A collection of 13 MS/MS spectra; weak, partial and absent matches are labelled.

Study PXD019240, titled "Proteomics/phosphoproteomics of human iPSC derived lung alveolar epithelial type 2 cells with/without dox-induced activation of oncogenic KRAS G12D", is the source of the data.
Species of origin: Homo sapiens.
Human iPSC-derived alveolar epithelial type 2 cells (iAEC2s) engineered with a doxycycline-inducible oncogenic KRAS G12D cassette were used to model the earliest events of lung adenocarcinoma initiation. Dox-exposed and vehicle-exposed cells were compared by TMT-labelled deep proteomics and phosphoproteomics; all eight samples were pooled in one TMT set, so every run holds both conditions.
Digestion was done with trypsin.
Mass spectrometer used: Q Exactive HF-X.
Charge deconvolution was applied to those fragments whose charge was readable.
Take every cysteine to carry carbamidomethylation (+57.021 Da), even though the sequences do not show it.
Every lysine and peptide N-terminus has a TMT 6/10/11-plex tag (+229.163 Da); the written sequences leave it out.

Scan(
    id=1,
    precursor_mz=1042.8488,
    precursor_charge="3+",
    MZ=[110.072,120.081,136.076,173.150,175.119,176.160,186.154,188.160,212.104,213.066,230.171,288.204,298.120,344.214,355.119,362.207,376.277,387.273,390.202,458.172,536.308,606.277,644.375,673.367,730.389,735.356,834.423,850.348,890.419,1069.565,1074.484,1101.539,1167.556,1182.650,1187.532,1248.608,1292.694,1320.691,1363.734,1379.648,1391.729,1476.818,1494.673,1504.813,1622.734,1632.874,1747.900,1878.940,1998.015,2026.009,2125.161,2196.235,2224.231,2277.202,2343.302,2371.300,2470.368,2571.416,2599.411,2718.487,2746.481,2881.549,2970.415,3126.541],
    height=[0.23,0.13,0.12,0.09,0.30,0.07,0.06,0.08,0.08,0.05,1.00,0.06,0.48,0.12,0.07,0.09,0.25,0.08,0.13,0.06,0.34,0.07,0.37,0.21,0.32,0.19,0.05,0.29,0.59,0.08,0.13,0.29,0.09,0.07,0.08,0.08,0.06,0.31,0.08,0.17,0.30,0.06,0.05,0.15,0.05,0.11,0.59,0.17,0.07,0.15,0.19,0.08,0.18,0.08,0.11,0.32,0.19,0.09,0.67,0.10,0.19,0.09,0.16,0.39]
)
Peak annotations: y1 +R 175.119 | y2 +I 288.204 | y3 +V 387.273 | y5 +QE 644.375 | y9 1101.539 | y10 +F 1248.608 | y11 +M 1379.648 | y12 +D 1494.673 | y13 +Q 1622.734 | y17 2277.202 | b1 +C 390.202 | b3 +SE 606.277 | b5 +ED 850.348 | b7 +LK 1320.691 | b8 +A 1391.729 | b9 +I 1504.813 | b10 +Q 1632.874 | b11 +D 1747.900 | b12 +M 1878.940 | b13 +F 2026.009 | a1 362.207 | a7 1292.694 | a8 1363.734 | a9 1476.818 | a13 1998.015 | precursor 3126.541 | int(PNMD) 458.172 | F immonium 120.081 | whole tag 230.171
Interpretation: CSEEDLKAIQDMFPNMDQEVIR (prob. 99%)

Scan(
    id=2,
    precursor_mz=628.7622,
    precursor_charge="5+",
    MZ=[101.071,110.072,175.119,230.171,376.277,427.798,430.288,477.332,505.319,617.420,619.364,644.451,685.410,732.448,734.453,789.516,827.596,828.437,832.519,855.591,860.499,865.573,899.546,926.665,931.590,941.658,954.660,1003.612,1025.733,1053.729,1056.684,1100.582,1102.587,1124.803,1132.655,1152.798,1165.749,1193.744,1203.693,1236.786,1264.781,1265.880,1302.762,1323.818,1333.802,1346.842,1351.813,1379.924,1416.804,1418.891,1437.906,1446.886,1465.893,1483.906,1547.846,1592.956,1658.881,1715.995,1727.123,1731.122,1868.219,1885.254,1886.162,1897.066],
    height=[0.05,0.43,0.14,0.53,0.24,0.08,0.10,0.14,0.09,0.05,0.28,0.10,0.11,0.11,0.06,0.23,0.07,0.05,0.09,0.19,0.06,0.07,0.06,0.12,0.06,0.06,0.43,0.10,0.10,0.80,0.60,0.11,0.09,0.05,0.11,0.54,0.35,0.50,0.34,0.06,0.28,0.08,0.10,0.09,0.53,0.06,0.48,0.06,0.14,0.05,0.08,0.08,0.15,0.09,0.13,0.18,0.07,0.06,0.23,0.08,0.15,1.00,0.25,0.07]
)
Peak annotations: y1 +R 175.119 | y5 789.516 | y7 +VD 1003.612 | y8 +E 1132.655 | y9 +A 1203.693 | y10 +V 1302.762 | y11 +N 1416.804 | y12 +M 1547.846 | b5 941.658 | b6 +D 1056.684 | b7 +H 1193.744 | b8 +A 1264.781 | b9 +S 1351.813 | b11 +IQ 1592.956 | y13-NH3 1658.881 | b9-H2O 1333.802 | b10-H2O 1446.886 | a7 1165.749 | a8 1236.786 | a9 1323.818 | Q immonium 101.071 | H immonium 110.072 | whole tag 230.171
Interpretation: IIGAKDHASIQMNVAEVDKVTGR (prob. 99%)

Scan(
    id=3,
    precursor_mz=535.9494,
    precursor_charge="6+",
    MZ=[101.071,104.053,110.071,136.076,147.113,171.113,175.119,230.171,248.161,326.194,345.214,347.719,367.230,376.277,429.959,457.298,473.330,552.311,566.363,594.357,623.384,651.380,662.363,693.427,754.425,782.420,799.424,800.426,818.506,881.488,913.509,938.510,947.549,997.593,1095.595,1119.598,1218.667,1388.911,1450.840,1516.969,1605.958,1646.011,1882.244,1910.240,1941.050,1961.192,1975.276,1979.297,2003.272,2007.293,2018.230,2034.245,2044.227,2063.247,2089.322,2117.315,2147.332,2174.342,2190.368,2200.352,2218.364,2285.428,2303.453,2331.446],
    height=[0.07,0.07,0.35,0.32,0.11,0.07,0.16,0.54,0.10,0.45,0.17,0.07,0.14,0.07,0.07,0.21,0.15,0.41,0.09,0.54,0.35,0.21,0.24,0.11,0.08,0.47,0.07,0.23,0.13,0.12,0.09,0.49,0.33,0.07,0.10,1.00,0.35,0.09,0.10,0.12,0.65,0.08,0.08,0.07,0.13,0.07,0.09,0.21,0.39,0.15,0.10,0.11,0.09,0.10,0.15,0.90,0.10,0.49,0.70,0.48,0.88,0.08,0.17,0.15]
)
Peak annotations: y1 +R 175.119 | y5 818.506 | y6 +E 947.549 | y8 +GD 1119.598 | y9 +V 1218.667 | y13 1941.050 | b1 +H 367.230 | b3 +QG 552.311 | b4 +V 651.380 | b4²⁺ 326.194 | b5 +M 782.420 | b6 +V 881.488 | b7 +G 938.510 | a4 623.384 | a5 754.425 | Q immonium 101.071 | M immonium 104.053 | H immonium 110.071 | Y immonium 136.076 | whole tag 230.171
Interpretation: HQGVMVGM(+15.99)GQKDSYVGDEAQSKR (prob. 99%)

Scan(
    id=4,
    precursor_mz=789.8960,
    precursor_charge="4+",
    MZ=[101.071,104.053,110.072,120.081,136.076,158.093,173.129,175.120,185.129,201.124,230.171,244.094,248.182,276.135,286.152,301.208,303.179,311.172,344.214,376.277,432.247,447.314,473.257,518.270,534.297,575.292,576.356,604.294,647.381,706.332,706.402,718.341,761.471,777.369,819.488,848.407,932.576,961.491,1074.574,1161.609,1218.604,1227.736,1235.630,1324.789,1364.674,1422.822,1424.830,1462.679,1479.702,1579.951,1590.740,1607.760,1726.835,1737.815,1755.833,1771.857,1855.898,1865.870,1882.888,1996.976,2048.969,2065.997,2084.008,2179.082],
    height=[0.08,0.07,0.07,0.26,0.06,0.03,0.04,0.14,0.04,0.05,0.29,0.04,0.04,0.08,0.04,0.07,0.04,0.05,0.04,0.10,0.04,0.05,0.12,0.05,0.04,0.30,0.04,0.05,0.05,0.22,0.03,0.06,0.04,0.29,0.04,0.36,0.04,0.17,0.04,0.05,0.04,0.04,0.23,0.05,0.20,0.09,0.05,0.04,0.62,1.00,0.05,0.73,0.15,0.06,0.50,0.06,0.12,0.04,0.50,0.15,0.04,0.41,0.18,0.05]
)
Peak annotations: y1 +R 175.120 | y2 +Q 303.179 | y4 +NT 518.270 | y5 +G 575.292 | y6 +M 706.332 | y7 +A 777.369 | y8 +A 848.407 | y9 +L 961.491 | y10 +L 1074.574 | y11 +S 1161.609 | b1 +N 344.214 | b2 +E 473.257 | b3 +M 604.294 | b4 +N 718.341 | b6 +CK 1235.630 | b7 +E 1364.674 | b8 +D 1479.702 | b9 +Q 1607.760 | b11 +FQ 1882.888 | y1-NH3 158.093 | y2-NH3 286.152 | b6-NH3 1218.604 | b8-NH3 1462.679 | b9-NH3 1590.740 | b10-NH3 1737.815 | b11-NH3 1865.870 | b14-NH3 2179.082 | int(LS-CO) 173.129 | int(LA) 185.129 | int(LS) 201.124 | int(DQ) 244.094 | int(QF) 276.135 | Q immonium 101.071 | M immonium 104.053 | F immonium 120.081 | whole tag 230.171
Interpretation: NEMNCKEDQFQLSLLAAMGNTQR (prob. 99%)

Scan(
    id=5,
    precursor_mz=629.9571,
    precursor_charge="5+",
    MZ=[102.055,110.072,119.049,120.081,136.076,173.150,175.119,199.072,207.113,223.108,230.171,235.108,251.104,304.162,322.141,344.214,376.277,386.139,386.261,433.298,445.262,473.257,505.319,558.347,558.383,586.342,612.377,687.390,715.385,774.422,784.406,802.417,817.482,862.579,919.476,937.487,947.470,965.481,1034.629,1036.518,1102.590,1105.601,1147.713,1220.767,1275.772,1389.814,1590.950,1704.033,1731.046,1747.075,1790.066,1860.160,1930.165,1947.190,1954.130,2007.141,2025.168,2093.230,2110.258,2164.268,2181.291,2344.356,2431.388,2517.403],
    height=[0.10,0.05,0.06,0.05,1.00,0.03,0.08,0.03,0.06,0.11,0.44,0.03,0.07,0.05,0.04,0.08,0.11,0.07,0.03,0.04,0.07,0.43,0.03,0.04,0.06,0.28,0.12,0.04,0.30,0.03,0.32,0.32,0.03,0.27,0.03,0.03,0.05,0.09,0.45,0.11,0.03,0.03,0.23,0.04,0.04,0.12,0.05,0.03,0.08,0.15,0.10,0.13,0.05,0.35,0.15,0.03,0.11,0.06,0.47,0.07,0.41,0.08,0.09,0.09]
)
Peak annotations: y1 +K 376.277 | y2 +E 505.319 | y3 +K 862.579 | y5 +GD 1034.629 | y6 +I 1147.713 | y7 +Q 1275.772 | y8 +N 1389.814 | y9 +K 1747.075 | y10 +L 1860.160 | y11 +S 1947.190 | y12 +Y 2110.258 | y13 +A 2181.291 | y14 +Y 2344.356 | y15 +S 2431.388 | b1 +N 344.214 | b2 +E 473.257 | b3 +L 586.342 | b4 +E 715.385 | b5 +S 802.417 | b6 +Y 965.481 | b7 +A 1036.518 | y11-NH3 1930.165 | y12-NH3 2093.230 | y13-NH3 2164.268 | b5-H2O 784.406 | b6-H2O 947.470 | a2 445.262 | a3 558.347 | a4 687.390 | a5 774.422 | a6 937.487 | int(YA-CO) 207.113 | int(SY-CO) 223.108 | int(YA) 235.108 | int(SY) 251.104 | int(SYA) 322.141 | int(SLK) 558.383 | E immonium 102.055 | Y immonium 136.076 | whole tag 230.171
Interpretation: NELESYAYSLKNQIGDKEK (prob. 99%)

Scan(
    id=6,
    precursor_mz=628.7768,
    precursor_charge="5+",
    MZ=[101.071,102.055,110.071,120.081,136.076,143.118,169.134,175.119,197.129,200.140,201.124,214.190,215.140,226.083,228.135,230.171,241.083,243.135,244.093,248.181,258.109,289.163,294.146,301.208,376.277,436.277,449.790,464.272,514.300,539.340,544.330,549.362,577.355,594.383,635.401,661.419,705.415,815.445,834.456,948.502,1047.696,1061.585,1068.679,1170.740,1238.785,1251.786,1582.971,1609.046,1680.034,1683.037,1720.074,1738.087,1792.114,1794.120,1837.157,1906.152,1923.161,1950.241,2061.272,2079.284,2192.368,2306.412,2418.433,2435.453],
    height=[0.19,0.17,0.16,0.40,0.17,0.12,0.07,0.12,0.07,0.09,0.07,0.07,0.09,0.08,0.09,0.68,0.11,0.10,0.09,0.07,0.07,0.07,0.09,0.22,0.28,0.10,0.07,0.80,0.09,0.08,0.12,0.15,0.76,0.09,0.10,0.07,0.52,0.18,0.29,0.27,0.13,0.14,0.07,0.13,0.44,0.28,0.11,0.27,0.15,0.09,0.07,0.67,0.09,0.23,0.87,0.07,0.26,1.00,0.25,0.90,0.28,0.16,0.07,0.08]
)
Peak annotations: y1 +K 376.277 | y5 1047.696 | y7 +GF 1251.786 | y8 +K 1609.046 | y9 +E 1738.087 | y10 +V 1837.157 | y11 +L 1950.241 | y12 +E 2079.284 | y13 +L 2192.368 | y14 +N 2306.412 | y15 +E 2435.453 | b1 +A 301.208 | b2 +Y 464.272 | b3 +I 577.355 | b4 +Q 705.415 | b5 +E 834.456 | b6 +N 948.502 | b7 +L 1061.585 | y9-H2O 1720.074 | y12-H2O 2061.272 | y15-NH3 2418.433 | a2 436.277 | a3 549.362 | int(NL-CO) 200.140 | int(LE-CO) 215.140 | int(EN-H2O) 226.083 | int(NL) 228.135 | int(LE) 243.135 | int(EN) 244.093 | int(QE) 258.109 | int(EKG) 544.330 | Q immonium 101.071 | E immonium 102.055 | F immonium 120.081 | Y immonium 136.076 | whole tag 230.171
Interpretation: AYIQENLELVEKGFSNLKK (prob. 99%)

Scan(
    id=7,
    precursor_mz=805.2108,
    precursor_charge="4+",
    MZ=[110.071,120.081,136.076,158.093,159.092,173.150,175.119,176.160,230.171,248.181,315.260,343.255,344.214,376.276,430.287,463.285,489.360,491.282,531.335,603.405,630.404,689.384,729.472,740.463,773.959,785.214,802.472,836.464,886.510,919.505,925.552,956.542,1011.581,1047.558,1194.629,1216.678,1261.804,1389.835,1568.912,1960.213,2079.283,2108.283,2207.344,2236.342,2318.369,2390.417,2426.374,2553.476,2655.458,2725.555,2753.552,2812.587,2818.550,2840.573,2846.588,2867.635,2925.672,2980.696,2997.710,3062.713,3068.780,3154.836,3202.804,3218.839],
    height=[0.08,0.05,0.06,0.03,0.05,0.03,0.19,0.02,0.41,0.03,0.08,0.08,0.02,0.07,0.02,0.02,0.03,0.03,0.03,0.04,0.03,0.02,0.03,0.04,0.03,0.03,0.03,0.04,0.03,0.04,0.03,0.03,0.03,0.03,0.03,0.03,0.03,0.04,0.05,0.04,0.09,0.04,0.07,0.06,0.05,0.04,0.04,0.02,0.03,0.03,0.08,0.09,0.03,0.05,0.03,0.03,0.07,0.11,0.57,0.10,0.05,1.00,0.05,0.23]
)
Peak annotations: y1 +R 175.119 | y7 836.464 | b1 +I 343.255 | b2 +S 430.287 | b3 +T 531.335 | b4 +V 630.404 | b5 +V 729.472 | b9 1389.835 | b12 +VNK 1960.213 | y1-NH3 158.093 | y8-CH4SO 919.505 | y9-CH4SO 1047.558 | y10-CH4SO 1194.629 | b15-CH4SO 2318.369 | b19-CH4SO 2753.552 | a1 315.260 | F immonium 120.081 | Y immonium 136.076 | whole tag 230.171
Interpretation: ISTVVSSKEVNKFQM(+15.99)AYSNLLR (prob. 90%)

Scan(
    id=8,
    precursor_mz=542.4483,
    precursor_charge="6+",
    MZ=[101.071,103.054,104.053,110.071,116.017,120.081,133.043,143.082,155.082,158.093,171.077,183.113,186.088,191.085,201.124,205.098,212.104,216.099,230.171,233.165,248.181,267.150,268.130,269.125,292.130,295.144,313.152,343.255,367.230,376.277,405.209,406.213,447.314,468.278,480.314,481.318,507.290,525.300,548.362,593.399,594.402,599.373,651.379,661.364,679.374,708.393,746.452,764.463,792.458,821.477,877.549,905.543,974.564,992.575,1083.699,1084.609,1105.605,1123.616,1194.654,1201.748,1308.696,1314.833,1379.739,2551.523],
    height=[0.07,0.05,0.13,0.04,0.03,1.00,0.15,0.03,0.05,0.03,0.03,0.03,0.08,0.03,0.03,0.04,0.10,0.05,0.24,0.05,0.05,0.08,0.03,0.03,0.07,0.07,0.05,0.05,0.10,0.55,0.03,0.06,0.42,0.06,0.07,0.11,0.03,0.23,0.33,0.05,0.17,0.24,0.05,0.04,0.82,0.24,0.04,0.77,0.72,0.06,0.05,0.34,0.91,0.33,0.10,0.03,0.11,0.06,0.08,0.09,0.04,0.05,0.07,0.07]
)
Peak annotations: y1 +K 376.277 | y2 +A 447.314 | y3 +T 548.362 | y4 +C 708.393 | y5 +I 821.477 | b1 +H 367.230 | b2 +T 468.278 | b3 +G 525.300 | b5 +PG 679.374 | b6 +I 792.458 | b7 +L 905.543 | b8 +S 992.575 | b9 +M 1123.616 | b10 +A 1194.654 | b11 +N 1308.696 | b12 +A 1379.739 | b3-H2O 507.290 | b5-H2O 661.364 | b8-H2O 974.564 | b9-H2O 1105.605 | a5 651.379 | a6 764.463 | a7 877.549 | int(GP) 155.082 | int(AN-CO) 158.093 | int(LS-H2O) 183.113 | int(AN) 186.088 | int(LS) 201.124 | int(PN) 212.104 | int(NT) 216.099 | int(FF-CO) 267.150 | int(GPN) 269.125 | int(FF) 295.144 | int(PNT) 313.152 | Q immonium 101.071 | M immonium 104.053 | H immonium 110.071 | F immonium 120.081 | C(cam) immonium 133.043 | whole tag 230.171
Interpretation: HTGPGILSMANAGPNTNGSQFFICTAK (prob. 99%)

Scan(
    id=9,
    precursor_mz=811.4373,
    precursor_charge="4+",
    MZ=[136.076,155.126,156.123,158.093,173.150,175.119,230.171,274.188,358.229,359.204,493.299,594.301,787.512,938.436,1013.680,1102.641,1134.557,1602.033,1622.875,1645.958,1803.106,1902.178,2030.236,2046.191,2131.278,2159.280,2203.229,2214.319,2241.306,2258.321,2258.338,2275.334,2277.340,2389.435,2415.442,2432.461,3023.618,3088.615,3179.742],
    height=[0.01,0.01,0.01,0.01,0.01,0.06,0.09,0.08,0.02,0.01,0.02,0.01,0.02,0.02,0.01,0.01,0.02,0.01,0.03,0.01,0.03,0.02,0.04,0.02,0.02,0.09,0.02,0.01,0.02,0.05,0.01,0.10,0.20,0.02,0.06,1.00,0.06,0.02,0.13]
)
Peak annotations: y1 +R 175.119 | y5 594.301 | y9 938.436 | y11 +PV 1134.557 | y16 2203.229 | b1 +Q 358.229 | y1-NH3 158.093 | b13-CH4SO 2241.306 | a2 493.299 | Y immonium 136.076 | whole tag 230.171
Interpretation: QYMQM(+15.99)LPKEKQPVAGSEGAQYR (prob. 45%); or QYM(+15.99)QMLPKEKQPVAGSEGAQYR (prob. 45%)
The site of the modification is ambiguous.

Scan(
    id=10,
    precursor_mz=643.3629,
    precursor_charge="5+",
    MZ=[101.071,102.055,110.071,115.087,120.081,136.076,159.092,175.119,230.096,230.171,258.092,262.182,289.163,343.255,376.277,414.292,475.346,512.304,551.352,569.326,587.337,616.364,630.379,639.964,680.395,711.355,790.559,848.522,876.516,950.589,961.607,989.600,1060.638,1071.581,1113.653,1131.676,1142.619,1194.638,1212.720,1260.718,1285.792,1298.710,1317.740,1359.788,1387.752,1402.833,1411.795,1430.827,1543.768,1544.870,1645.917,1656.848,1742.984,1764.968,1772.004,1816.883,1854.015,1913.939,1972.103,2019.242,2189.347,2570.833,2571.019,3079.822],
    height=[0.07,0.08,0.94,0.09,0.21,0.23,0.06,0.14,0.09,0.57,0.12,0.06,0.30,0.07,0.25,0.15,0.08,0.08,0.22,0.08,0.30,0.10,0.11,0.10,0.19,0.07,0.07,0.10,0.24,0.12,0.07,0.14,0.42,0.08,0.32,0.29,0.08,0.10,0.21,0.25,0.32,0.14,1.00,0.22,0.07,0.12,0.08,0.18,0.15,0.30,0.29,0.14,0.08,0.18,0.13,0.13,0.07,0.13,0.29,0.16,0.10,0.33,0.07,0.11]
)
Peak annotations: y1 +K 376.277 | y3 +GK 790.559 | y4 +C 950.589 | y5 +Y 1113.653 | y6 +V 1212.720 | y7 +F 1359.788 | y7²⁺ 680.395 | y9 +GQ 1544.870 | y10 +T 1645.917 | b3 +RTE 616.364 | b5 +LF 876.516 | b6 +I 989.600 | b7 +A 1060.638 | b8 +A 1131.676 | b9 +E 1260.718 | b10 +G 1317.740 | b11 +I 1430.827 | b15 1854.015 | y11-H2O 1764.968 | a5 848.522 | a6 961.607 | a11 1402.833 | precursor-NH3⁵⁺ 639.964 | Q immonium 101.071 | E immonium 102.055 | H immonium 110.071 | F immonium 120.081 | Y immonium 136.076 | whole tag 230.171
Interpretation: RTELFIAAEGIHTGQFVYCGKK (prob. 99%)

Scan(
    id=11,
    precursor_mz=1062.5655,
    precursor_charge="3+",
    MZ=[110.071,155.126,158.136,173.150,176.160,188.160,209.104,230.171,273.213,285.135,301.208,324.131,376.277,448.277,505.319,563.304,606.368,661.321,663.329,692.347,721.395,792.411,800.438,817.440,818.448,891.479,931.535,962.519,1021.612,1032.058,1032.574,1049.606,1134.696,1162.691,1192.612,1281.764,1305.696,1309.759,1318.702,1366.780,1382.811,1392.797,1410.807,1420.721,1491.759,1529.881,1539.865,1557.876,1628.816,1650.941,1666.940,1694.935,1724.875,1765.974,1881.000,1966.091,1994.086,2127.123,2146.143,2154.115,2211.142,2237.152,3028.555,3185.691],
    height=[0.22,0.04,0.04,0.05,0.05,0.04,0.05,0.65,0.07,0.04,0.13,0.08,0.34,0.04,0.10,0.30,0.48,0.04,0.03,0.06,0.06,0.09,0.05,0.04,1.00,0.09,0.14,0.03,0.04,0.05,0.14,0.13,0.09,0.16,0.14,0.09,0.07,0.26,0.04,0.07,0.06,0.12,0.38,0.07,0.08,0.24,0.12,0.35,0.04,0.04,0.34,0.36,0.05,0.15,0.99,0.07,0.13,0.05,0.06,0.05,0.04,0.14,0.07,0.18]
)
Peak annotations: y1 +K 376.277 | y2 +E 505.319 | y3 +T 606.368 | y4 +D 721.395 | y5 +P 818.448 | y6 +L 931.535 | y7 +T 1032.574 | y8 +C 1192.612 | y9 +I 1305.696 | y10 +D 1420.721 | y11 +A 1491.759 | y12 +H 1628.816 | b1 +A 301.208 | b2 +F 448.277 | b3 +D 563.304 | b4 +E 692.347 | b5 +K 1049.606 | b6 +L 1162.691 | b7 +F 1309.759 | b8 +T 1410.807 | b9 +F 1557.876 | b10 +H 1694.935 | b11 +A 1765.974 | b12 +D 1881.000 | b13 +I 1994.086 | b14 +C 2154.115 | y5-H2O 800.438 | b8-H2O 1392.797 | b9-H2O 1539.865 | b15-H2O 2237.152 | a1 273.213 | a5 1021.612 | a6 1134.696 | a7 1281.764 | a8 1382.811 | a9 1529.881 | a10 1666.940 | a13 1966.091 | precursor 3185.691 | int(HA) 209.104 | int(FH) 285.135 | int(HAD) 324.131 | H immonium 110.071 | whole tag 230.171
Interpretation: AFDEKLFTFHADICTLPDTEK (prob. 99%)

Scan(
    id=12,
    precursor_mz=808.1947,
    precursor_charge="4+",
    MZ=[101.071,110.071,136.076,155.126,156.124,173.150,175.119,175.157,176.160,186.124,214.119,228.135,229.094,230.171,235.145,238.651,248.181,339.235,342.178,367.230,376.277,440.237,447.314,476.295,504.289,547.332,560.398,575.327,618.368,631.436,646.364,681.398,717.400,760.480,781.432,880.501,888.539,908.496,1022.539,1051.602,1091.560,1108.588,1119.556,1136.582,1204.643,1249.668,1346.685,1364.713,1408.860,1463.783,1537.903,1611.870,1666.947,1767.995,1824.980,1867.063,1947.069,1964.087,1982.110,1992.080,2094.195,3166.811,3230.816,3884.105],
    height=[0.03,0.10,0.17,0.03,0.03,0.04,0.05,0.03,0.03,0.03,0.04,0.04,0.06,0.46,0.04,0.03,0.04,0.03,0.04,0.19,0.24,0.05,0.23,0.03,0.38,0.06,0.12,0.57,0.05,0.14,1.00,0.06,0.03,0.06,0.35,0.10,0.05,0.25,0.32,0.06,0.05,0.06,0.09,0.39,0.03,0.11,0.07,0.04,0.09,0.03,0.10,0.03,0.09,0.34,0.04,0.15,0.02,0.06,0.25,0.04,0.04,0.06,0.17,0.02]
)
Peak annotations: y1 +K 376.277 | y2 +A 447.314 | y3 +L 560.398 | y4 +A 631.436 | y5 +E 760.480 | y6 +Q 888.539 | y7 +Y 1051.602 | y8 +K 1408.860 | y9 +E 1537.903 | y10 +E 1666.947 | y11 +T 1767.995 | y12 +V 1867.063 | y14 +LN 2094.195 | b1 +H 367.230 | b2 +H 504.289 | b3 +A 575.327 | b4 +A 646.364 | b6 +YV 908.496 | b7 +N 1022.539 | b8 +N 1136.582 | b9 +L 1249.668 | y13-NH3 1964.087 | b8-NH3 1119.556 | b10-NH3 1346.685 | a1 339.235 | a2 476.295 | a3 547.332 | a4 618.368 | a6 880.501 | a8 1108.588 | int(VN-CO) 186.124 | int(VN) 214.119 | int(NL) 228.135 | int(NN) 229.094 | int(NNL) 342.178 | int(TEEK) 717.400 | Q immonium 101.071 | H immonium 110.071 | Y immonium 136.076 | whole tag 230.171
Interpretation: HHAAYVNNLNVTEEKYQEALAK (prob. 99%)

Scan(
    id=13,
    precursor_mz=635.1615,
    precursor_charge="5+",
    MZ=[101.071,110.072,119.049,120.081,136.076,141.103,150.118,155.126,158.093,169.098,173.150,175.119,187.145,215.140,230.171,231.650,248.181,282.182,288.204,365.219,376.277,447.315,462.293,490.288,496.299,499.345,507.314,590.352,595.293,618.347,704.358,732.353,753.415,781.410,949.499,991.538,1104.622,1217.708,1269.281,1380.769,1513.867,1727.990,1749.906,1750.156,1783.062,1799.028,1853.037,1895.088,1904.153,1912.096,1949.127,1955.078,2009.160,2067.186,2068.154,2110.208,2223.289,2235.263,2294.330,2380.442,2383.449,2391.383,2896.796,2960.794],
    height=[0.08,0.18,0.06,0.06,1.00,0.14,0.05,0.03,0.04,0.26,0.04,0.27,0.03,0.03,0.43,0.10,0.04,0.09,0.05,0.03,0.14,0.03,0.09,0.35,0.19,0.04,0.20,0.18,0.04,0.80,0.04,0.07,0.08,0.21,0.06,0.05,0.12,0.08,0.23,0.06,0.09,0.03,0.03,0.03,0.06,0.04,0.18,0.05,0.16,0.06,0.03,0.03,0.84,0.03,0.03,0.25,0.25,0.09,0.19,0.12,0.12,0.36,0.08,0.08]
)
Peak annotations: y1 +R 175.119 | y4 +IAH 496.299 | y11 1783.062 | y12 +E 1912.096 | y13 +P 2009.160 | y14 +T 2110.208 | y15 +L 2223.289 | y16 +A 2294.330 | y17 +P 2391.383 | b2 +PY 490.288 | b3 +Q 618.347 | b4 +Y 781.410 | b6 +PA 949.499 | y1-NH3 158.093 | y12-NH3 1895.088 | a2 462.293 | a3 590.352 | a4 753.415 | int(PA-CO) 141.103 | int(PA) 169.098 | int(LT-CO) 187.145 | int(LT) 215.140 | int(PAL) 282.182 | Q immonium 101.071 | H immonium 110.072 | Y immonium 136.076 | whole tag 230.171
Interpretation: PYQYPALTPEQKKELSDIAHR (prob. 99%)